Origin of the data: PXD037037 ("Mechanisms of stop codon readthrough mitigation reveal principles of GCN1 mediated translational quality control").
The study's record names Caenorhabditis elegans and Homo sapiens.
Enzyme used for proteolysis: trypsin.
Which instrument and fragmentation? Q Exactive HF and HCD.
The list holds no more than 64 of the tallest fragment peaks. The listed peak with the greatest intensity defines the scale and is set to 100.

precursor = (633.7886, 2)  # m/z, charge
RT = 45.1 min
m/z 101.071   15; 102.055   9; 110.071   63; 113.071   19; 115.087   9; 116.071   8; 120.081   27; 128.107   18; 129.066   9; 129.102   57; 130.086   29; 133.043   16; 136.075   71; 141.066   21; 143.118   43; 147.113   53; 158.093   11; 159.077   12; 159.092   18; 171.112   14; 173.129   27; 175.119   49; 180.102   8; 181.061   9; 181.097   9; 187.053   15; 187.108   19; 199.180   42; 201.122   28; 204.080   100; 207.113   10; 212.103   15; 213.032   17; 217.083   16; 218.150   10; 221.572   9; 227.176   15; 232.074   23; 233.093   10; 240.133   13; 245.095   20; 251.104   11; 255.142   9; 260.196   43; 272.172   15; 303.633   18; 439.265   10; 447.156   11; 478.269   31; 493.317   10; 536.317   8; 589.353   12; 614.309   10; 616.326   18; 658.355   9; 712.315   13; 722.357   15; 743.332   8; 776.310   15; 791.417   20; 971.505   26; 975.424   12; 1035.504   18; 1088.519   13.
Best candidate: C[Carbamidomethyl]APM[Oxidation]SDLTDLK [99%]
Mods: carbamidomethylation on C1 and oxidation on M4; Elemental formula: C51H87N13O20S2; Calculated monoisotopic mass: 1265.5632 Da; Error: -0.4 ppm; Intensity explained: 31%; Bond coverage: 5 of 10; Protein: Proliferation marker protein Ki-67 (MKI67, P46013); Protein positions: 958-968; Stretches of unproven order: C1-A2, P3-M4, S5-D6, L7-D9
What each peak is: y1 at 147.113; y2 at 260.196; y5 at 589.353; y7 at 791.417; y9 at 1035.504; b2 at 232.074; y1-H2O at 129.102; y1-NH3 at 130.086; y9-CH4SO at 971.505; y10-H2O at 1088.519; a1 at 133.043; a2 at 204.080; internal PM[Oxidation]SD at 447.156